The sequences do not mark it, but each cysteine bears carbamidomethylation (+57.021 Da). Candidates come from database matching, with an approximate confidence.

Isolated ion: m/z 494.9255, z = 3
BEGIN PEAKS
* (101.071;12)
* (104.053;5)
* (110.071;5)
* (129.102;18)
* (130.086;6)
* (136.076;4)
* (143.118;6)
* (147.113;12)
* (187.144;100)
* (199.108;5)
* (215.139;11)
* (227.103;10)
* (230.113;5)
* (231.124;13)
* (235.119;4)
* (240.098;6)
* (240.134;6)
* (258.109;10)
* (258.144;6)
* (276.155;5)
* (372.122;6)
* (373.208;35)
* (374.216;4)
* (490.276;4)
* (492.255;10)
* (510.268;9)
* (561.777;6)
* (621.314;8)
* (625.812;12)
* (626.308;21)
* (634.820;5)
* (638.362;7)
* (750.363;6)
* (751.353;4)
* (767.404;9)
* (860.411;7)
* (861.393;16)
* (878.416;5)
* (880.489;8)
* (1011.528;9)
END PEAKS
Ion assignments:
101.07  imm. Q
104.05  imm. M
110.07  imm. H
129.10  y_1-18
130.09  y_1-17
147.11  y_1
187.14  a_2
199.11  int. PE-28
215.14  b_2
227.10  int. PE
230.11  int. QE-28
235.12  int. HP
240.10  int. QE-18
258.11  int. QE
258.14  y_2-18
276.16  y_2
373.21  y_3
492.26  y_4-18
510.27  y_4
625.81  y_10-18^2
626.31  y_10-17^2
634.82  y_10^2
638.36  y_5
767.40  y_6
880.49  y_7
1011.53  y_8
Proposed peptide: TLQEMLEKHPEK (confidence 99%)
Calculated mass: 1481.7548 Da; Intensity explained: 78%; Source protein: Large ribosomal subunit protein uL13 (rplM, A0AAI8QGS1); Protein positions: 89-100; Species: Helicobacter cinaedi; Residues whose order the peaks leave open: T1-L2, Q3-E4

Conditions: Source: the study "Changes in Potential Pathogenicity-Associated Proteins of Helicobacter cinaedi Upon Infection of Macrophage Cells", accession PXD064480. Sample organism: Helicobacter cinaedi CCUG 18818 = ATCC BAA-847. The protease used was trypsin. Which instrument? Q Exactive HF.